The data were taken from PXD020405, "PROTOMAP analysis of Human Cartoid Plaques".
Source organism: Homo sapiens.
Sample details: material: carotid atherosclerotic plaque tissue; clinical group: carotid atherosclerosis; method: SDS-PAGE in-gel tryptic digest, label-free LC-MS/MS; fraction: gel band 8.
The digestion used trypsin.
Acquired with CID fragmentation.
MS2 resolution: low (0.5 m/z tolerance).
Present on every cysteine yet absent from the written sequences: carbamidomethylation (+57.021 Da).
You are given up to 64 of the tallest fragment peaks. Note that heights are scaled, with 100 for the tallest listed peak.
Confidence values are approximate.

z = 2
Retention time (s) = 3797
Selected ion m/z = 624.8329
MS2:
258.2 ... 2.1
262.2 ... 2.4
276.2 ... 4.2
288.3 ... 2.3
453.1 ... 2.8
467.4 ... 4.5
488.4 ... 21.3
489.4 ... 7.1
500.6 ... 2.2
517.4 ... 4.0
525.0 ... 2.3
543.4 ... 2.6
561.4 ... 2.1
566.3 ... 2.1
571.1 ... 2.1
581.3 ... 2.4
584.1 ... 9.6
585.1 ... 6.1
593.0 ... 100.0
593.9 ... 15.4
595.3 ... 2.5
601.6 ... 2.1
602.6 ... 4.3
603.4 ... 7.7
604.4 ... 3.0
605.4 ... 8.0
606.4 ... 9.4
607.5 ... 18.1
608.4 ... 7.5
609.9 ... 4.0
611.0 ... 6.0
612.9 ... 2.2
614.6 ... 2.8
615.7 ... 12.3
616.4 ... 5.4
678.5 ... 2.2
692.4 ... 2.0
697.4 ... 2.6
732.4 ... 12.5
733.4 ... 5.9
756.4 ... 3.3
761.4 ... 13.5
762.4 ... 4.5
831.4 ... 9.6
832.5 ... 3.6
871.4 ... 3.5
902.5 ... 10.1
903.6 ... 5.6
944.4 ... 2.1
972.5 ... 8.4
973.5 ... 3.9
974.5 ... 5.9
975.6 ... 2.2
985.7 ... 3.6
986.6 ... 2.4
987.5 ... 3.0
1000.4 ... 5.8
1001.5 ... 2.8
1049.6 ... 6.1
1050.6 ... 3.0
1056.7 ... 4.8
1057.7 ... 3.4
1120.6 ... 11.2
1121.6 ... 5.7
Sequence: KAM[+15.9949]AVEDIISR
Confidence in the match: fairly confident
Other candidates: -
Monoisotopic mass: 1247.6544 Da
Intensity explained: 32%
Neutral mass: 1247.651 Da
Order not shown by the fragments: S10-R11
Matched peaks: 488.4 [y4] | 761.4 [b7] | 732.4 [y6] | 615.7 [prec-H2O²⁺] | 1120.6 [y10] | 902.5 [y8] | 831.4 [y7] | 603.4 [y5] | 1049.6 [y9] | 1121.6 [y10 13C] | 903.6 [y8 13C] | 1056.7 [b10-H2O] | 762.4 [b7 13C] | 517.4 [b5] | 832.5 [y7 13C] | 604.4 [y5 13C] | 987.5 [b9] | 1050.6 [y9 13C] | 262.2 [y2]